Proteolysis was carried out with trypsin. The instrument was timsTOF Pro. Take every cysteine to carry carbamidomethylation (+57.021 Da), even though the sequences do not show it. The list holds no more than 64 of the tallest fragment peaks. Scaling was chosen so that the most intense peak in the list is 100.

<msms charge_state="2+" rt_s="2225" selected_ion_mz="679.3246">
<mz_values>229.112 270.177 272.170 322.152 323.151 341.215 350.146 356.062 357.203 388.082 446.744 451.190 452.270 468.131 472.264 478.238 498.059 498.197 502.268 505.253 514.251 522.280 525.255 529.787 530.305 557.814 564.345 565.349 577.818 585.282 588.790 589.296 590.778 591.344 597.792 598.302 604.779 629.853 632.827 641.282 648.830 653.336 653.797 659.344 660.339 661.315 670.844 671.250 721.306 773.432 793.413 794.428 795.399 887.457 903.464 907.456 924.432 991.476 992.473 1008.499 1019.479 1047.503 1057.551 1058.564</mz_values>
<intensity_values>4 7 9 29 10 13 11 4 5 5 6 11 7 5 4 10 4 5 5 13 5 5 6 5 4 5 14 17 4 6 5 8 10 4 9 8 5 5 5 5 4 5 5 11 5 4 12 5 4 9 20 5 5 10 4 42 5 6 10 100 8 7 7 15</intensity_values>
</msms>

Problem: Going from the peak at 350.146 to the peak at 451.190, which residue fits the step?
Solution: Difference 101.044, in line with threonine (T) (residue mass 101.048).

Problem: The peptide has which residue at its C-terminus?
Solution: The residue is arginine (R).

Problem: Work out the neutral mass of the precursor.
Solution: Mass (neutral) 1356.635 Da, computed as (m/z − 1.00728) × 2.

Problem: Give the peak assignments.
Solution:
- y4, 564.345
- y6, 793.413
- y7, 907.456
- y8, 1008.499
- y9^2+, 597.792
- b2, 350.146
- b3, 451.190
- y8-NH3, 991.476
- y9-H2O^2+, 588.790
- a2, 322.152

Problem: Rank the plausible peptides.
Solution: YWTNNDLYIR 99%

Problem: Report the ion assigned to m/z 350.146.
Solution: m/z 350.146 is due to b2, that is, the first 2 residues (YW), charge 1+.